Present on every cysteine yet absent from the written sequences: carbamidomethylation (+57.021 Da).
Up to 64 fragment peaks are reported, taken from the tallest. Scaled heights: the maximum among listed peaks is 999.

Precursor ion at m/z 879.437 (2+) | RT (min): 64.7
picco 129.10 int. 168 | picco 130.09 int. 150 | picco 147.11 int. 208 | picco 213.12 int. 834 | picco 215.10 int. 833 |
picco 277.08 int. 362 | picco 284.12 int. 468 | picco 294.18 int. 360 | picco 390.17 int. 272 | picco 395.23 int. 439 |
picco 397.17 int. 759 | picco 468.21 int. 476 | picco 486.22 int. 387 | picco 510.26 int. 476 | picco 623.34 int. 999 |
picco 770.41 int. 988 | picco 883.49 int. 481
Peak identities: [(623.34, "y5+"), (770.41, "y6+"), (213.12, "b2+"), (215.10, "internal VD"), (397.17, "b4-H2O+"), (883.49, "y7+"), (510.26, "y4+"), (468.21, "b5-H2O+"), (395.23, "y3+"), (486.22, "b5+"), (277.08, "internal M[Oxidation]E"), (294.18, "y2+"), (390.17, "internal M[Oxidation]EL"), (147.11, "y1+"), (129.10, "y1-H2O+"), (130.09, "y1-NH3+")]
Potential peptides:
#1 [Acetyl]-AVDSAM[Oxidation]ELLFLDTFK, firm, 99%
Modified residues: acetylation on the N-terminus and oxidation on M6
Chemical formula: C80H124N16O26S
Calculated mass: 1756.8593 Da
Explained intensity: 95%
Bonds covered: 9 of 14
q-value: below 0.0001
From protein: Protein virilizer homolog (VIRMA, Q69YN4)
Species: Homo sapiens
Precursor neutral mass: 1756.859 Da
Residues whose order the peaks leave open: A1-V2, D3-A5, M6-L8

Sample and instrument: The sample was sourced from Homo sapiens. Recorded for this sample: strain: Flp-In T-REx HEK293; material: cell lysate; genotype: stable expression of EGFP-CALCOCO1; treatment: bait: EGFP-CALCOCO1; extract: GFP immunoprecipitate. Digested with trypsin. The mass spectrometer used was Q Exactive, with HCD as the fragmentation method.